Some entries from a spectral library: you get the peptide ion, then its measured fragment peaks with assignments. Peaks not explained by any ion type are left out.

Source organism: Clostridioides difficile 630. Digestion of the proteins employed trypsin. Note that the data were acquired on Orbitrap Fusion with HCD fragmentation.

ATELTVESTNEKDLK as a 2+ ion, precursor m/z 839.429
<peaks>
145.097;16.8 a2
147.113;15.6 y1
155.081;45.3 b2-18
173.092;16.2 b2
201.124;10.6 internal TV
215.139;9.8 internal LT
260.196;39.1 y2
284.124;100.0 b3-18
302.135;47.1 b3
375.220;13.2 y3
397.204;16.1 b4-18
415.221;23.4 b4
498.255;30.0 b5-18
503.322;24.3 y4
597.322;12.7 b6-18
934.485;48.2 y8
1063.525;73.3 y9
1162.585;56.4 y10
1246.625;16.6 y11-17
1263.638;69.5 y11
</peaks>
Certainty: very high